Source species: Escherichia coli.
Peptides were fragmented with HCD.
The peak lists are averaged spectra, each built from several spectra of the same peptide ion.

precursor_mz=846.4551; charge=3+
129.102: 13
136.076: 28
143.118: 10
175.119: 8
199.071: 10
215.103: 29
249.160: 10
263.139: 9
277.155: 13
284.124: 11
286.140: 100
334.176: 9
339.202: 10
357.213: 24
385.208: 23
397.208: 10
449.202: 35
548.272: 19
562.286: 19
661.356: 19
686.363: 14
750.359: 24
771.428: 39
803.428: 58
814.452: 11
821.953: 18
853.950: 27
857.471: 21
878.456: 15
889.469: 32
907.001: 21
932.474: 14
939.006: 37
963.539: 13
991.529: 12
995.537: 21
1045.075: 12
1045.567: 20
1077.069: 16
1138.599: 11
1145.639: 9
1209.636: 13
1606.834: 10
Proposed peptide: VDAVYIVATPGEIAFIKPM(ox)IAM(ox)R
Reliability: very high, 99%
Close rivals: nothing close
Modified residues: oxidation on M19 and oxidation on M22
Molecular formula: C116H189N27O32S2
Cleavages seen: 14 of 22
Source protein: Penicillin-binding protein activator LpoA (lpoA, P45464)
Protein positions: 535-557
Taxon: Escherichia coli
Stretches of unproven order: V1-D2, P10-I13, P18-M22
Ions assigned: 286.140 (b3), 803.428 (y14²⁺), 771.428 (y14-CH4SO²⁺), 939.006 (y17²⁺), 449.202 (int. DAVY), 889.469 (y16²⁺), 215.103 (b2), 136.076 (Y immonium), 853.950 (y15²⁺), 750.359 (y6), 357.213 (a4), 385.208 (b4), 907.001 (y17-CH4SO²⁺), 857.471 (y16-CH4SO²⁺), 995.537 (y18²⁺), 1045.567 (y19-CH4SO²⁺+i), 661.356 (b6), 548.272 (b5), 821.953 (y15-CH4SO²⁺), 1077.069 (y19²⁺), 878.456 (y7), 686.363 (y6-CH4SO), 277.155 (int. YI), 1209.636 (y10), 963.539 (y18-CH4SO²⁺), 1045.075 (y19-CH4SO²⁺), 991.529 (y8), 284.124 (int. PGE), 814.452 (y7-CH4SO), 1138.599 (y9), 249.160 (int. YI-CO), 397.208 (int. PGEI), 263.139 (int. VY), 334.176 (int. AVY), 1145.639 (y10-CH4SO), 175.119 (y1)